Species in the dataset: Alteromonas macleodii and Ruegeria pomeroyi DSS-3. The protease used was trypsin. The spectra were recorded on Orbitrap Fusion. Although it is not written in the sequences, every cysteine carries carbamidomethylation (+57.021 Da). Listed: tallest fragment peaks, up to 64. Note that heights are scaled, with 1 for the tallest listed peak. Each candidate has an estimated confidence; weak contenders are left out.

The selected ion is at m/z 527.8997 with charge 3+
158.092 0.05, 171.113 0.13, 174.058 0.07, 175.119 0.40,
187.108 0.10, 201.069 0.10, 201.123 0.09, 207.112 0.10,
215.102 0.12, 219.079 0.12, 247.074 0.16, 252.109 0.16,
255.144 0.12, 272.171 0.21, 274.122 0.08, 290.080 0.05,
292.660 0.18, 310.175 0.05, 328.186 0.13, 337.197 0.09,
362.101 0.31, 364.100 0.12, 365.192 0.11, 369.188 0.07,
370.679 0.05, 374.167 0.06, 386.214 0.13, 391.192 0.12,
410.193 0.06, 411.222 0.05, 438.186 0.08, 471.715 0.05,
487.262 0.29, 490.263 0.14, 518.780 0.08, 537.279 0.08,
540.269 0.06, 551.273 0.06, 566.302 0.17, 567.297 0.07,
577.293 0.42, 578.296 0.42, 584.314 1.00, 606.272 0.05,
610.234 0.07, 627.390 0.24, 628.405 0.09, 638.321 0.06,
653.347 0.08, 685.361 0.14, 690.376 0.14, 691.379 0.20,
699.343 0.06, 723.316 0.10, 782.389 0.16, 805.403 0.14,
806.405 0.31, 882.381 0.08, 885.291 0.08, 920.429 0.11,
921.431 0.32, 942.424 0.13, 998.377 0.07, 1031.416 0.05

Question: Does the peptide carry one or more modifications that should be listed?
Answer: Modifications to report: none.

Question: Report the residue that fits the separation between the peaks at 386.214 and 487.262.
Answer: That is a gap of 101.048, so it matches threonine (T) (residue mass 101.048).

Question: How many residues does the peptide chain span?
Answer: The peptide is 14 residues long.

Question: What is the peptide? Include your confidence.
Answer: LGGHWGDCDPTNPR
Certainty: 99%

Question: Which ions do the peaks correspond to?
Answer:
  158.092 y1-NH3
  171.113 b2
  175.119 y1
  252.109 int GGH
  255.144 y2-NH3
  272.171 y2
  292.660 y5^2
  337.197 a4
  365.192 b4
  369.188 y3-NH3
  386.214 y3
  438.186 int GGHW
  487.262 y4
  551.273 b5
  566.302 y5-H2O
  584.314 y5
  699.343 y6
  723.316 b7
  998.377 b9
  1031.416 y9

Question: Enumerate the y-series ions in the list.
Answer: y1, y2, y3, y4, y5, y6 and y9.

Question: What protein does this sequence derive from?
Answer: Metallo-beta-lactamase domain-containing protein (SPO2743, Q5LPV6, Ruegeria pomeroyi), residues 21 to 34.